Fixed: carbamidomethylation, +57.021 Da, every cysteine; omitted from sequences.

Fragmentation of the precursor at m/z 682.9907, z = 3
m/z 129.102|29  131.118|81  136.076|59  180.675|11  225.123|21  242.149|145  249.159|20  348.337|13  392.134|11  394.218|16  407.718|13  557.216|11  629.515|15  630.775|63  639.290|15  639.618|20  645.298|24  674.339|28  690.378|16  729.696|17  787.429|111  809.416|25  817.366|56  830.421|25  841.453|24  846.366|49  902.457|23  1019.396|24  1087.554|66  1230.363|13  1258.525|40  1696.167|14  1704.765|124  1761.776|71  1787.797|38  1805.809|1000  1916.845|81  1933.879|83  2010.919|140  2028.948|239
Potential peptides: {"LQTASDESYKDPTNIQSK with a sodium ion in place of a proton (+21.982 Da) (unlocalised)": "low"}
Neutral mass: 2045.950 Da
Interpreted peaks:
m/z 129.102|29[y1-H2O]  131.118|81[?]  136.076|59[immonium Y]  180.675|11[?]  225.123|21[b2-NH3]  242.149|145[b2]  249.159|20[?]  348.337|13[?]  392.134|11[?]  394.218|16[y7++]  407.718|13[?]  557.216|11[?]  629.515|15[?]  630.775|63[b11++]  639.290|15[?]  639.618|20[?]  645.298|24[y17+++]  674.339|28[?]  690.378|16[y6]  729.696|17[?]  787.429|111[y7]  809.416|25[?]  817.366|56[y14++]  830.421|25[?]  841.453|24[?]  846.366|49[?]  902.457|23[y8]  1019.396|24[?]  1087.554|66[?]  1230.363|13[?]  1258.525|40[?]  1696.167|14[?]  1704.765|124[y15]  1761.776|71[?]  1787.797|38[y16-H2O]  1805.809|1000[y16]  1916.845|81[y17-NH3]  1933.879|83[y17]  2010.919|140[?]  2028.948|239[?]

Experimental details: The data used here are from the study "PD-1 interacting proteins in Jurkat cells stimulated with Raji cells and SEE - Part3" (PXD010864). The sample is from Homo sapiens. Sample details: strain: Jurkat T cells with Raji B cells; material: cell lysate; extract: Strep-Tactin affinity purification of PD-1 complexes. Digested with trypsin. MS/MS acquired on Orbitrap Fusion Lumos. Fragment m/z values are singly charged equivalents where a charge could be assigned, and as recorded otherwise.